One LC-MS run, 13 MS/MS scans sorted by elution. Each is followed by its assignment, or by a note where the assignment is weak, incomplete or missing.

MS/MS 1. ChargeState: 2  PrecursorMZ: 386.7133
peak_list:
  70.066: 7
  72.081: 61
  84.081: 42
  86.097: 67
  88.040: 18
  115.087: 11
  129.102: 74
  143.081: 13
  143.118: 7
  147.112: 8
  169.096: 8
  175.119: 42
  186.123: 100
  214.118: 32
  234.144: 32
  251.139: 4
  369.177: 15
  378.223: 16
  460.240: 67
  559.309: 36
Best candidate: NVVPESK
ID confidence: 80%
Other candidates: something else (prob. 20%)
Interpreted peaks: 70.07 imm. P, 72.08 imm. V, 84.08 imm. K-NH3, 129.10 y1-H2O, 147.11 y1, 186.12 a2, 214.12 b2, 234.14 y2, 460.24 y4, 559.31 y5

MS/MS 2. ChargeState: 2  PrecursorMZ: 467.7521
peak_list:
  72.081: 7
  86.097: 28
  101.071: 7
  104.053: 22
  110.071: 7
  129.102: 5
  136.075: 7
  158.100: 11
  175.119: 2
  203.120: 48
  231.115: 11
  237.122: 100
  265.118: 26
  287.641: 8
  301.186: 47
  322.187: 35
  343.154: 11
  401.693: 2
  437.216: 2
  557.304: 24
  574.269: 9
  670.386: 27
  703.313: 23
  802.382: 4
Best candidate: TYIGAQPGK
ID confidence: 70%
Other candidates: something else (prob. 30%)
Interpreted peaks: 86.10 imm. L/I, 101.07 imm. Q, 129.10 y1-H2O, 136.08 imm. Y, 237.12 a2, 265.12 b2, 301.19 y3, 557.30 y6, 670.39 y7
Apparently also in the isolation window: MVEHDFR [z=2] - 175.12 y1, 231.12 b2, 322.19 y2, 437.22 y3, 574.27 y4, 703.31 y5, 802.38 y6

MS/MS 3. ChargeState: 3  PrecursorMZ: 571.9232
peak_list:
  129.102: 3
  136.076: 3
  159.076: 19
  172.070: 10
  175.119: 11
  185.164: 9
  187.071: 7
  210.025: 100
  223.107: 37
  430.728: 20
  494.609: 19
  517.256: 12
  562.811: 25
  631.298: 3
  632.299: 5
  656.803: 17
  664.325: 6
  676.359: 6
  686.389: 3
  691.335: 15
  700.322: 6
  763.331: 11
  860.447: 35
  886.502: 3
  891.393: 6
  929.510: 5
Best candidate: no confident match

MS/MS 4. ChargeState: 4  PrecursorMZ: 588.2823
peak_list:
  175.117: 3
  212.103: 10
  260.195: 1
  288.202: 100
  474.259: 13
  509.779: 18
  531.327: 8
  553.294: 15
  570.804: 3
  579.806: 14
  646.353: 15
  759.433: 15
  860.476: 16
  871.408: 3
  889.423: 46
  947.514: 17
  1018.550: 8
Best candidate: unassigned

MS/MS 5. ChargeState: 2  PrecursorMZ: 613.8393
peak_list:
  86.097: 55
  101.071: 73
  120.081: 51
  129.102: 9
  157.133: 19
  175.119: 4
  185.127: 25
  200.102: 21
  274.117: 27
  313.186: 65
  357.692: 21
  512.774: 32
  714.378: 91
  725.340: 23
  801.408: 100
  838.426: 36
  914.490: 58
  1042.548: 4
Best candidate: LAQLSPEELAR
ID confidence: 95%
Interpreted peaks: 86.10 imm. L/I, 101.07 imm. Q, 157.13 a2, 175.12 y1, 185.13 b2, 200.10 AQ internal, 313.19 b3, 357.69 y6 2+, 512.77 y9-H2O 2+, 714.38 y6, 801.41 y7, 914.49 y8, 1042.55 y9

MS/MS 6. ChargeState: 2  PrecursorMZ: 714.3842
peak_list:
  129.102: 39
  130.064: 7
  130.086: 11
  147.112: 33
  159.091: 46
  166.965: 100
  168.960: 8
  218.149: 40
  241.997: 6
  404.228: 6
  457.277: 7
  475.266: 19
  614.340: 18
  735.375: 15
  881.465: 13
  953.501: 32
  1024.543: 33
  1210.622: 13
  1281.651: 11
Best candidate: AEGRLPTLDAWAK
ID confidence: 90%
Interpreted peaks: 129.10 y1-H2O, 130.09 y1-NH3, 147.11 y1, 159.09 imm. W, 218.15 y2, 404.23 y3, 475.27 y4, 614.34 y11 2+, 953.50 b9, 1024.54 b10, 1210.62 b11, 1281.65 b12

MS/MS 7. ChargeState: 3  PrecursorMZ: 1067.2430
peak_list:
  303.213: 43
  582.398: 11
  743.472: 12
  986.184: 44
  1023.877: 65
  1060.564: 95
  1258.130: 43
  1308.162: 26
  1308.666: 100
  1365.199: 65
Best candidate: no confident match

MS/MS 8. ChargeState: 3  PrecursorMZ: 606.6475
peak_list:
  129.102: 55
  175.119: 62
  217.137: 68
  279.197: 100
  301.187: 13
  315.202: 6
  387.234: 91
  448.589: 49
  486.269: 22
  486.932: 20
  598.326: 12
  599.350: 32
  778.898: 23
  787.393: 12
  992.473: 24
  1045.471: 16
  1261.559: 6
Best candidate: MLDDLRWDTDLIRR
ID confidence: 85%
Other candidates: something else (prob. 15%)
Interpreted peaks: 175.12 y1, 217.14 a2, 279.20 y4 2+, 387.23 y6 2+, 486.93 y11 3+, 778.90 y12-NH3 2+, 1045.47 b8, 1261.56 b10

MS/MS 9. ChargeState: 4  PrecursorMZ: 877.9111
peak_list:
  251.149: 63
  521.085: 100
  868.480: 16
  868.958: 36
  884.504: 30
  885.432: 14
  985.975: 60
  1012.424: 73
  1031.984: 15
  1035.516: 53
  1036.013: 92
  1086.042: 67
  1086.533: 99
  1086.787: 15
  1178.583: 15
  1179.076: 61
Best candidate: unidentified

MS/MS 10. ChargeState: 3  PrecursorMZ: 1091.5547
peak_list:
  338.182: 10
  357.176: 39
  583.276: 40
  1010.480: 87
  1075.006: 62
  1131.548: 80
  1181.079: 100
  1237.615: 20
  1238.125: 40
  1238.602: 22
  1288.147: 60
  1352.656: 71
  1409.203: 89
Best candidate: GGELVLETLVIEGDENQVLVPEDRYAQMR
ID confidence: 90%
Interpreted peaks: 357.18 b4, 583.28 y9 2+, 1010.48 y17 2+, 1075.01 y18 2+, 1131.55 y19 2+, 1181.08 y20 2+, 1237.62 y21 2+, 1238.13 y21 2+ 13C, 1288.15 y22 2+, 1352.66 y23 2+, 1409.20 y24 2+

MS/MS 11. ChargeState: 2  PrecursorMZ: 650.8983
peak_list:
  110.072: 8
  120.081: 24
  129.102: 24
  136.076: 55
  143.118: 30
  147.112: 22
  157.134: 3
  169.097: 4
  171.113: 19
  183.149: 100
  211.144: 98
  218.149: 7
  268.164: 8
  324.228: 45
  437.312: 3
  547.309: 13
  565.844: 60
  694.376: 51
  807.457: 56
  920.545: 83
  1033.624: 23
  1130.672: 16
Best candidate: unknown

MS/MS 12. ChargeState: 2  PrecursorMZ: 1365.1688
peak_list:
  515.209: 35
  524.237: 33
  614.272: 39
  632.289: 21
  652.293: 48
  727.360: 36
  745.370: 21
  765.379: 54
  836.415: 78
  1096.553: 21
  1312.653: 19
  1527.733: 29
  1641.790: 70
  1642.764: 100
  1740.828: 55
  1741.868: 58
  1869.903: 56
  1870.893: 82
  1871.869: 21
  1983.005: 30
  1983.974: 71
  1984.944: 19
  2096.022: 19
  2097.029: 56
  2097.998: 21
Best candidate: unknown

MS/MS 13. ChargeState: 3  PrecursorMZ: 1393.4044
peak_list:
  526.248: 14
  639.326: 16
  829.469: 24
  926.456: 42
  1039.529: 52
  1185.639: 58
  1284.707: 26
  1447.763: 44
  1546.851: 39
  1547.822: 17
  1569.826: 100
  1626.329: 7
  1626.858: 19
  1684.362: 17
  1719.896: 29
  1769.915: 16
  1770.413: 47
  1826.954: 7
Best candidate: none found

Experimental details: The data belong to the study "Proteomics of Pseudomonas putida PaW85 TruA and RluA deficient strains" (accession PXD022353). Sample organism: Pseudomonas putida KT2440. Conditions of this sample: strain: PaW85 (KT2440 isogenic); material: whole cells; genotype: rluA deletion; medium: M9 glucose + casamino acids; time: mid-log phase. The digesting enzyme was trypsin. What were the spectra measured on? LTQ Orbitrap XL.